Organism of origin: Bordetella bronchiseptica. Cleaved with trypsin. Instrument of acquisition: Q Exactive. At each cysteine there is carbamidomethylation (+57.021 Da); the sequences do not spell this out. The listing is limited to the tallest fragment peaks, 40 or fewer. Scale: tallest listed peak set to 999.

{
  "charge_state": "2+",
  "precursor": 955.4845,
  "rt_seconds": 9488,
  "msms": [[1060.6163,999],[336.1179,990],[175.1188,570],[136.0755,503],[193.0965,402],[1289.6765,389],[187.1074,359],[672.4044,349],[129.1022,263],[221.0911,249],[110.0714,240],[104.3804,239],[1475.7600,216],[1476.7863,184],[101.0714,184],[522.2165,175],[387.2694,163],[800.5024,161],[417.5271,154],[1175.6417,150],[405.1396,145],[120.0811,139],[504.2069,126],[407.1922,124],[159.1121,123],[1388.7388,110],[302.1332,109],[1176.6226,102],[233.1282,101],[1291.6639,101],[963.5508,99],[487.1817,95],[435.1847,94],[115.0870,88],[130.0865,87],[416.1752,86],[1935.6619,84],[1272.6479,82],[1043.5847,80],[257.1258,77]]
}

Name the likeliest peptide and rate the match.
GYDVSVNDPYKGVELVR - 0.99

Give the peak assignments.
- immonium Y, 136.0755
- internal VS-CO, 159.1121
- y1, 175.1188
- internal VS, 187.1074
- a2, 193.0965
- b2, 221.0911
- internal DVS, 302.1332
- b3, 336.1179
- y3, 387.2694
- a4, 407.1922
- internal SVND, 416.1752
- b4, 435.1847
- b5-H2O, 504.2069
- b5, 522.2165
- y6, 672.4044
- y7, 800.5024
- y8, 963.5508
- y9-NH3, 1043.5847
- y9, 1060.6163
- y10, 1175.6417
- y11-NH3, 1272.6479
- y11, 1289.6765
- y12, 1388.7388
- y13, 1475.7600

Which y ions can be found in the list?
y1, y3, y6, y7, y8, y9, y10, y11, y12 and y13.

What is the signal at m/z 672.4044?
m/z 672.4044 is identified as y6, representing the last 6 residues (GVELVR), charge 1+.

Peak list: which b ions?
b2, b3, b4 and b5.